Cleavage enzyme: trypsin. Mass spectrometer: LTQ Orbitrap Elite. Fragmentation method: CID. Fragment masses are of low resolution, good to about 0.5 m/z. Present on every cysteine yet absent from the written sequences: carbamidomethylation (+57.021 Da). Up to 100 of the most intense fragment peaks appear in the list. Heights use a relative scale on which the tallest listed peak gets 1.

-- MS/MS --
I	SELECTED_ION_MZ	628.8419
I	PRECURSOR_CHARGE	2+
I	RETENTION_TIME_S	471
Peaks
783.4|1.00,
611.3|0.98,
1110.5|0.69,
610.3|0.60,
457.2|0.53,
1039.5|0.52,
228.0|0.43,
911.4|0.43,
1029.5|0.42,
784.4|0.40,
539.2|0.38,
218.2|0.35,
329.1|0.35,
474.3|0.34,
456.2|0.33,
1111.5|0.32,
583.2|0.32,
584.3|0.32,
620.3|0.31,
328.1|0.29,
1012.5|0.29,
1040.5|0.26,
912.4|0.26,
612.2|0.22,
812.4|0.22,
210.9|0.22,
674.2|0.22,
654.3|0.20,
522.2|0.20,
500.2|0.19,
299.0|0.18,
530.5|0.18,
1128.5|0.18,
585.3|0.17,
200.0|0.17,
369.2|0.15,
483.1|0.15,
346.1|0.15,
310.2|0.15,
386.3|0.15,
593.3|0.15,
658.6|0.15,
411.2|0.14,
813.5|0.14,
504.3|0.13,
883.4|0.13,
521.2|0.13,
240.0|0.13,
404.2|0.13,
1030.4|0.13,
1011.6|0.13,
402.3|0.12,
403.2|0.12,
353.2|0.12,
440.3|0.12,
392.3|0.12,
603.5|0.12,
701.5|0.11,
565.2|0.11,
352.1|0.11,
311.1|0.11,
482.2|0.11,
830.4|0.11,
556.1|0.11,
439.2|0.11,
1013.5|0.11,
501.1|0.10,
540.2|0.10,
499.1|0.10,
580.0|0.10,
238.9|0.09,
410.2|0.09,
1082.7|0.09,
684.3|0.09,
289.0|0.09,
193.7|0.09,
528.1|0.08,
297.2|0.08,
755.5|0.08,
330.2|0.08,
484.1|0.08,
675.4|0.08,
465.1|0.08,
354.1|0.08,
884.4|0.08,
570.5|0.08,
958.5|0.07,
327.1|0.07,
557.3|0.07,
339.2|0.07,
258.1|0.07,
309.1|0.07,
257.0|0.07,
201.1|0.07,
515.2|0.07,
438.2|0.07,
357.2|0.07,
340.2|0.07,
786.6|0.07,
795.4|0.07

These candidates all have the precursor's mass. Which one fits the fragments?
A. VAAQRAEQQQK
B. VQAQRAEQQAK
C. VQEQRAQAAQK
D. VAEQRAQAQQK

B, VQAQRAEQQAK. Count the b and y ions that match: 5 for A, 21 for B, 11 for C and 8 for D.

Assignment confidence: confident, 99%
Fragment ions: 218.2 y2, 228.0 b2, 299.0 b3, 328.1 y3-H2O, 346.1 y3, 410.2 b4-NH3, 456.2 y4-H2O or b8²⁺, 457.2 y4-NH3, 474.3 y4, 515.2 y9²⁺, 565.2 b5-H2O, 583.2 b5, 654.3 b6, 674.2 y6, 675.4 y6 iso1, 783.4 b7, 784.4 b7 iso1, 812.4 y7-H2O, 813.5 y7-H2O iso1, 830.4 y7, 911.4 b8, 912.4 b8 iso1, 958.5 y8, 1012.5 y9-NH3, 1013.5 y9-NH3 iso1, 1029.5 y9, 1030.4 y9 iso1, 1039.5 b9, 1040.5 b9 iso1, 1110.5 b10, 1111.5 b10 iso1